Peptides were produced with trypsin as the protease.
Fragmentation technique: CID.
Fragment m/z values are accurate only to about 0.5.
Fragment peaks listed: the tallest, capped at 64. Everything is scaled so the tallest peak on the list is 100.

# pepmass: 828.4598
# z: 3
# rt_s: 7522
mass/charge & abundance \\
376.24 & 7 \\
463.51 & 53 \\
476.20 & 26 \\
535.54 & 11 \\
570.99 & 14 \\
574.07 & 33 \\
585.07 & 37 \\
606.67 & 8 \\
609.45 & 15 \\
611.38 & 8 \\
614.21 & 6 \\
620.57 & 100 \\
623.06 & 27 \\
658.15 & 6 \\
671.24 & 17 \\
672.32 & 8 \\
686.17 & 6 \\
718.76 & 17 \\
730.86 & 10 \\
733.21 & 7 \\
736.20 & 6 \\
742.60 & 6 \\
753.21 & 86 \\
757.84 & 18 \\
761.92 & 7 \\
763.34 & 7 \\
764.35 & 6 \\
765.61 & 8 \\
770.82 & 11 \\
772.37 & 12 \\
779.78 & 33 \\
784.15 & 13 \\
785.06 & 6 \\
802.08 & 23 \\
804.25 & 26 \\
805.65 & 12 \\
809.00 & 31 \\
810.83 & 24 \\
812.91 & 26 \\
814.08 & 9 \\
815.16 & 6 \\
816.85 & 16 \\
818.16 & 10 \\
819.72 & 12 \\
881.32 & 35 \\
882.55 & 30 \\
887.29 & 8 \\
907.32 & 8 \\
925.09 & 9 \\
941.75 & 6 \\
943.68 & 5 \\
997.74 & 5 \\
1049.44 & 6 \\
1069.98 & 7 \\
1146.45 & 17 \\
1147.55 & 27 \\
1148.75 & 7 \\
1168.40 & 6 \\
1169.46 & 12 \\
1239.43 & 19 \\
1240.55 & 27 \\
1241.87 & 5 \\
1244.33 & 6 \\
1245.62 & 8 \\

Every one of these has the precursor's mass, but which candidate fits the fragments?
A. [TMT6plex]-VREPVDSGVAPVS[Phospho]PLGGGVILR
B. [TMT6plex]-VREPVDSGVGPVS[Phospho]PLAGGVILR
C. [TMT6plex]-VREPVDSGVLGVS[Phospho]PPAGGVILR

Option A. Matched b and y fragment ions: 24 for A, 12 for B and 12 for C.

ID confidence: almost certain
Fragment matches: 671.24 y7, 784.15 y8, 881.32 y9, 1147.55 y11, 574.07 y11²⁺, 1244.33 y12, 623.06 y12²⁺, 658.15 y13²⁺, 736.20 y15²⁺, 779.78 y16²⁺, 887.29 y18²⁺, 463.51 b6²⁺, 535.54 b8²⁺, 1168.40 b9, 585.07 b9²⁺, 1239.43 b10, 620.57 b10²⁺, 802.08 b13²⁺, 609.45 y13-H3PO4²⁺, 730.86 y16-H3PO4²⁺, 770.82 y16-H2O²⁺, 753.21 b13-H3PO4²⁺, 943.68 b18-H3PO4²⁺, 672.32 y7 M+1, 785.06 y8 M+1